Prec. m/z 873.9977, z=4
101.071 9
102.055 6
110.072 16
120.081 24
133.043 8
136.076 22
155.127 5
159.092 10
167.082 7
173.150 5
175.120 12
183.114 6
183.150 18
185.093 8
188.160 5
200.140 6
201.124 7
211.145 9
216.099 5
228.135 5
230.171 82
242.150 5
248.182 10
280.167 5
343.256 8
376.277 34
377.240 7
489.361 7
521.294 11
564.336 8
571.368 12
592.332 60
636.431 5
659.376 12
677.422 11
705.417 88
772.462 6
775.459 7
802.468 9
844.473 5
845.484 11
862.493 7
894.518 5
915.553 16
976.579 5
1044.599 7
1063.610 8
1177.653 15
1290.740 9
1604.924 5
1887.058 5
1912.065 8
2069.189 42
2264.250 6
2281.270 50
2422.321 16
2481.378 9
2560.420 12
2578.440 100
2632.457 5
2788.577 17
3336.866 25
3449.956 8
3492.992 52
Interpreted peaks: {"y1 +K(tmt)": 376.28, "y2 +I": 489.36, "y3 +F": 636.43, "y5 +EE": 894.52, "y13": 2069.19, "y15 +PD": 2281.27, "y17 +SL": 2481.38, "y18 +P": 2578.44, "y20 +PI": 2788.58, "b1 +(tmt)-F": 377.24, "b3 +GS": 521.29, "b4 +A": 592.33, "b5 +I": 705.42, "b6 +P": 802.47, "b7 +I": 915.55, "y15-NH3": 2264.25, "y18-H2O": 2560.42, "a4": 564.34, "a5": 677.42, "p": 3492.99, "int PS-H2O": 167.08, "int SL-H2O": 183.11, "int IP-CO": 183.15, "int PS": 185.09, "int QV-CO": 200.14, "int SL": 201.12, "int IP": 211.15, "int GSA": 216.10, "int QV": 228.14, "imm(Q)": 101.07, "imm(E)": 102.06, "imm(F)": 120.08, "cleaved tag": 230.17}
Leading candidate: (tmt)-FGSAIPIPSLPDK(tmt)QVTGRFEEEFIK(tmt)
Probability: 99%
Other candidates: none found
Mods: a TMT 6/10/11-plex tag on the N-terminus, a TMT 6/10/11-plex tag on K13 and a TMT 6/10/11-plex tag on K25
Elemental formula: C154[13C]12H261N34[15N]3O44
Theoretical neutral mass: 3491.9637 Da
Bonds covered: 13 of 24
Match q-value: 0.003
Species: Homo sapiens
Precursor neutral mass: 3491.962 Da
Order not fixed by the main ion series: G2-S3, S9-L10, P11-D12, K13-E20

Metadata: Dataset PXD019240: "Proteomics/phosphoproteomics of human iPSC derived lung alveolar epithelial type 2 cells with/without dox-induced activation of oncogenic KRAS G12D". Origin (species): Homo sapiens. The digesting enzyme was trypsin. Mass spectrometer: Q Exactive HF-X. Fragment peaks have been charge-reduced to 1+ wherever their charge could be determined.